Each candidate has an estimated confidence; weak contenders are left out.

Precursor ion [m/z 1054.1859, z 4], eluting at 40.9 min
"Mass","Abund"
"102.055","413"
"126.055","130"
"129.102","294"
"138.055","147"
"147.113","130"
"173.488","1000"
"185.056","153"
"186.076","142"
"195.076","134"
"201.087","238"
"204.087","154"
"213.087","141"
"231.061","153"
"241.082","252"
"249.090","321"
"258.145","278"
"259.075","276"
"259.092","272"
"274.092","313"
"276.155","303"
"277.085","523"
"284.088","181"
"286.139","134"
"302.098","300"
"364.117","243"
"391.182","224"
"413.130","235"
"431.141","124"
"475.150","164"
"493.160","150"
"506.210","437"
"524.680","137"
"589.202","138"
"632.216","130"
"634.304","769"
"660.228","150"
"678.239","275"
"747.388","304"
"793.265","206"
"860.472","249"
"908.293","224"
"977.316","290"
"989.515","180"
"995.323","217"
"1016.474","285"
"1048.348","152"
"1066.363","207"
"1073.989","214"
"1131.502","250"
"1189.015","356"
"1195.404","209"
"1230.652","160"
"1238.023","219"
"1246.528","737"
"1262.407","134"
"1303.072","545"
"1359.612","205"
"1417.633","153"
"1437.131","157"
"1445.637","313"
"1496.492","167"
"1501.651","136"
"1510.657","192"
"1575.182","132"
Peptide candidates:
#1 M(+15.99)ESEGGADDSAEEGDLLDDDDNEDRGDDQLELIKDDEK (confidence 99%)
Formula: C165H257N45O82S; Calculated mass: 4212.7044 Da; Precursor mass error: +2.4 ppm; Bond coverage: 26 of 37; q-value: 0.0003; Source protein: Heterogeneous nuclear ribonucleoproteins C1/C2 (HNRNPC, P07910); Protein positions: 251-288; Organism: Homo sapiens; Order not fixed by the main ion series: M1-E2, G5-A7, G14-D15, N22-D28, Q29-L30
Labelled peaks:
ion	m/z
y_1	147.11
y_2	276.16
y_3	391.18
y_4	506.21
y_5	634.30
y_6	747.39
y_7	860.47
y_8	989.52
y_10	1230.65
y_17^2	1016.47
y_18^2	1073.99
y_19^2	1131.50
y_20^2	1189.02
y_21^2	1246.53
y_22^2	1303.07
y_23^2	1359.61
y_25^2	1445.64
b_2	277.09
b_3	364.12
b_4	493.16
b_7	678.24
b_8	793.27
b_9	908.29
b_10	995.32
b_11	1066.36
b_12	1195.40
b_15	1496.49
y_1-H2O	129.10
y_2-H2O	258.15
y_21-NH3^2	1238.02
y_25-NH3^2	1437.13
y_26-NH3^2	1501.65
b_2-CH4SO	213.09
b_2-H2O	259.08
b_4-H2O	475.15
b_7-H2O	660.23
b_10-H2O	977.32
b_11-H2O	1048.35
a_2	249.09
int(AE)	201.09
int(DD)	231.06
int(EE-H2O)	241.08
int(EE)	259.09
int(GDL)	286.14
int(ADD)	302.10
int(EEGD)	431.14
immonium E	102.06

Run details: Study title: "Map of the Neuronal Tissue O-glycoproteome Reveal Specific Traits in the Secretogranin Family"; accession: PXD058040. Sample from Homo sapiens. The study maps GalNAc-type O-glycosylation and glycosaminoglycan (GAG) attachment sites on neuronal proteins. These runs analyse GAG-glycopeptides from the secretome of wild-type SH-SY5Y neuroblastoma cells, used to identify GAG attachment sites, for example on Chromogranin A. The sample: strain: SH-SY5Y; material: conditioned culture medium (secretome); genotype: wild type; medium: serum-free RPMI. The protein sample was treated with trypsin for digestion. The measurements used Orbitrap Fusion as the mass spectrometer and HCD for fragmentation.